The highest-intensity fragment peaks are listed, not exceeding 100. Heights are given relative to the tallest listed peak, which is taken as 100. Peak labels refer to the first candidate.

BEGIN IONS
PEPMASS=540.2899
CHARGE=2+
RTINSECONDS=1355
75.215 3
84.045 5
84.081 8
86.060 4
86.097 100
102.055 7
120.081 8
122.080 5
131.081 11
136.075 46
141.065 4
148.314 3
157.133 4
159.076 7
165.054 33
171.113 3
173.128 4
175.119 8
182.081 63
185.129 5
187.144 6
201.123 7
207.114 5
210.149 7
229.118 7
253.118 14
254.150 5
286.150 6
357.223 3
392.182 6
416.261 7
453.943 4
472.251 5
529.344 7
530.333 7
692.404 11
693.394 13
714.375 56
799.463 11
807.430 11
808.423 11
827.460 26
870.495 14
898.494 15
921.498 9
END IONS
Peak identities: y1+ 182.081, y2+ 253.118, b2+ 201.123, b3+ 357.223, b4+ 472.251, b6+ 714.375, b7+ 827.460, b8+ 898.494, a2+ 173.128, a7+ 799.463, int LA-CO 157.133, int LA 185.129, int DL 229.118, imm E-H2O 84.045, imm L/I 86.097, imm E 102.055, imm Y 136.075
Likeliest peptide: SLRDLELAY [99%]
Mods: none; Calculated monoisotopic mass: 1078.5659 Da; Precursor mass error: -0.6 ppm; Intensity explained: 63%; Cleavages seen: 6 of 8; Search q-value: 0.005; Protein: Small ribosomal subunit protein mS39 (PTCD3, Q96EY7); Position in protein: 425-433; Organism: Homo sapiens; Observed mass: 1078.565 Da; Stretches of unproven order: S1-L2, L5-E6

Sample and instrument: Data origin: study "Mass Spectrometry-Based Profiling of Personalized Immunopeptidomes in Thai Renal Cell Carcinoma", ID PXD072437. The analysed material came from Homo sapiens. Sample conditions: material: kidney tumour tissue; clinical group: renal cell carcinoma; extract: HLA class I immunopeptides (W6/32 immunoprecipitation); fraction: 4. Proteolytic digestion was not part of the sample preparation. The experiment used Q Exactive HF as its mass spectrometer.